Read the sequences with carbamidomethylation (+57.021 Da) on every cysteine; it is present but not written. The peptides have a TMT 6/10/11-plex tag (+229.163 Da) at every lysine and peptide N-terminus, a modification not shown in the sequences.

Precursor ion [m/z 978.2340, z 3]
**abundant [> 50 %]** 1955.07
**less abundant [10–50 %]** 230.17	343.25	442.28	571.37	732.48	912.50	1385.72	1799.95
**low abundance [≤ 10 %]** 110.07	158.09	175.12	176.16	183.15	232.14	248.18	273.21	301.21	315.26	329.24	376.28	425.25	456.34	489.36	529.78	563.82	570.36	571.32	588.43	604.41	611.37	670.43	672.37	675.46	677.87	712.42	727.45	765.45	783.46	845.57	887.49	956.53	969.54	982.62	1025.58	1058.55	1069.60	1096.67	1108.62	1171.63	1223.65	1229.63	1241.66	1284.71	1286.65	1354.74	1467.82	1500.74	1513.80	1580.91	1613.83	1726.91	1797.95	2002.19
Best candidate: APVNTAELTDLLIQQNHIGSVIK
Posterior probability: 99%
Mods: only the fixed ones | Molecular formula: C125[13C]8H224N32[15N]2O39 | Theoretical neutral mass: 2931.6799 Da | Precursor mass error: +0.1 ppm | Intensity explained: 29% | Backbone bonds with an ion: 18 of 22 | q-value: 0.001 | Organism: Homo sapiens | Measured neutral mass: 2931.680 Da | Residues the ladder does not order: P2-N4, T9-D10
Assigned peaks:
230.17 → intact tag
732.48 → y5
912.50 → b7
1241.66 → b10
376.28 → y1
1025.58 → b8
301.21 → b1
845.57 → y6
783.46 → b6
489.36 → y2
712.42 → b5
1108.62 → b9-H2O
982.62 → y7
110.07 → imm. H
1354.74 → b11
273.21 → a1
1096.67 → y8
1467.82 → b12
765.45 → b6-H2O
675.46 → y4
588.43 → y3
611.37 → b4
1580.91 → b13
1223.65 → b10-H2O

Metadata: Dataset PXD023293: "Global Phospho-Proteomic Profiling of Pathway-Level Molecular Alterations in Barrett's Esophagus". Sample origin: Homo sapiens. Protein cleavage by trypsin. The instrument used was Q Exactive HF-X. Fragment peaks have been charge-reduced to 1+ wherever their charge could be determined.